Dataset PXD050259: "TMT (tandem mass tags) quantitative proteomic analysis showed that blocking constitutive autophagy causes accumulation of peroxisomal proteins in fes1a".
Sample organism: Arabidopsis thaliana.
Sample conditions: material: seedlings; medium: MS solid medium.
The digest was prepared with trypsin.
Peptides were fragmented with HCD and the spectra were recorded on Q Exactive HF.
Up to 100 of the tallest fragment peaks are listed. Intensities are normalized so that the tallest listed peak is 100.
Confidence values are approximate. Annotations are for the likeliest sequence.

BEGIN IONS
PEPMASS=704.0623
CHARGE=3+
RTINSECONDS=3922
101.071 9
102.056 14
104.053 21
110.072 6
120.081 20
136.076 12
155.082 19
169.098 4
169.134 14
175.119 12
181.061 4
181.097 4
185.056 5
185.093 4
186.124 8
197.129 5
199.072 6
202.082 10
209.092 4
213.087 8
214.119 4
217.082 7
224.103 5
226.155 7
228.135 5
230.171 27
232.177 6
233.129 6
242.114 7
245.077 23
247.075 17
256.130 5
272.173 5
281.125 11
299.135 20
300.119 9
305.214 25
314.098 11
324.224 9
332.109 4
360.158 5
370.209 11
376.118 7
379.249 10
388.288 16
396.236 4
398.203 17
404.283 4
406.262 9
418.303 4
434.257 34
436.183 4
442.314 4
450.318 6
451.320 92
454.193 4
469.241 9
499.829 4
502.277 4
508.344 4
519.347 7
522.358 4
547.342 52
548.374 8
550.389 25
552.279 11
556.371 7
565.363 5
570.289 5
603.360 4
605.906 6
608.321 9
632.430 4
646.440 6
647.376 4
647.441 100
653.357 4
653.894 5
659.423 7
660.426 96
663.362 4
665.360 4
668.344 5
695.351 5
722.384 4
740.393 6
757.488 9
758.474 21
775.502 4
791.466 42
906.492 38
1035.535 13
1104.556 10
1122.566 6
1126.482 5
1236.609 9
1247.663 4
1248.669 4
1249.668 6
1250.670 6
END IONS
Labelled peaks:
451.320: y1 +K[TMTpro]
550.389: y2 +V
647.441: y3 +P
324.224: y3 2+
775.502: y4 +Q
434.257: b1 +[TMTpro]-E
547.342: b2 +I
660.426: b3 +L
791.466: b4 +M
906.492: b5 +D
1035.535: b6 +E
1122.566: b7 +S
1236.609: b8 +N
757.488: y4-H2O
758.474: y4-NH3
1104.556: b7-H2O
406.262: a1
519.347: a2
632.430: a3
169.134: PV-CO internal
186.124: NV-CO internal
197.129: PV internal
199.072: ES-H2O internal
202.082: SN internal
214.119: NV internal
217.082: ES internal
228.135: VQ internal
245.077: DE internal
247.075: MD internal
314.098: DES-H2O internal
332.109: DES internal
360.158: LMD internal
376.118: MDE internal
101.071: immonium Q
102.056: immonium E
104.053: immonium M
305.214: tag ion
Best candidate: [TMTpro]-EILMDESNVQPVK[TMTpro]
Estimated confidence: confident, 99%
PTMs: a TMTpro tag on the N-terminus and a TMTpro tag on K13
Mass error: +0.7 ppm
Cleavages seen: 12 of 12
Precursor neutral mass: 2109.165 Da
Residues whose order the peaks leave open: none